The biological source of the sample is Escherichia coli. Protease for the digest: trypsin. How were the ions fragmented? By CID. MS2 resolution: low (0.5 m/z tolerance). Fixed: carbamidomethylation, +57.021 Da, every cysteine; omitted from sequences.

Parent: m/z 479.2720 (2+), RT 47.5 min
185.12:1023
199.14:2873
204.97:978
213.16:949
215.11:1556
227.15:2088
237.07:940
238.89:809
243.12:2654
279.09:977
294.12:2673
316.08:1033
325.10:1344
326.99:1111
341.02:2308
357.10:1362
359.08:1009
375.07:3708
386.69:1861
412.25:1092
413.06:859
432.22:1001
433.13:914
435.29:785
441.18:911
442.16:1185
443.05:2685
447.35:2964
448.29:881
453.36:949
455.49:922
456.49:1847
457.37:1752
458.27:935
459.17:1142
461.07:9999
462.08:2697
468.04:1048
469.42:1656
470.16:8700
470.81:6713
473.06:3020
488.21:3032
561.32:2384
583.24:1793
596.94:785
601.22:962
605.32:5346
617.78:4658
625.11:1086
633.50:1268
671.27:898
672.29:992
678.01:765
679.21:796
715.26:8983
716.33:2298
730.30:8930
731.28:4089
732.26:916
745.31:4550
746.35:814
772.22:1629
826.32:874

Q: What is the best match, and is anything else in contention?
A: LENLLGNGK
How sure: near certain

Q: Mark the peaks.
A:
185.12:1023 none
199.14:2873 none
204.97:978 none
213.16:949 none
215.11:1556 a2
227.15:2088 none
237.07:940 none
238.89:809 none
243.12:2654 b2
279.09:977 none
294.12:2673 none
316.08:1033 none
325.10:1344 none
326.99:1111 none
341.02:2308 none
357.10:1362 b3
359.08:1009 none
375.07:3708 y4
386.69:1861 none
412.25:1092 none
413.06:859 none
432.22:1001 none
433.13:914 none
435.29:785 none
441.18:911 none
442.16:1185 none
443.05:2685 none
447.35:2964 none
448.29:881 none
453.36:949 none
455.49:922 none
456.49:1847 none
457.37:1752 none
458.27:935 none
459.17:1142 none
461.07:9999 none
462.08:2697 none
468.04:1048 none
469.42:1656 none
470.16:8700 none
470.81:6713 none
473.06:3020 none
488.21:3032 y5
561.32:2384 none
583.24:1793 b5
596.94:785 none
601.22:962 y6
605.32:5346 none
617.78:4658 none
625.11:1086 none
633.50:1268 none
671.27:898 none
672.29:992 none
678.01:765 none
679.21:796 none
715.26:8983 y7
716.33:2298 y7 isotope
730.30:8930 none
731.28:4089 none
732.26:916 none
745.31:4550 none
746.35:814 none
772.22:1629 none
826.32:874 y8-H2O

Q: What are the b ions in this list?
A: b2, b3 and b5.

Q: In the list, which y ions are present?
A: y4, y5, y6 and y7.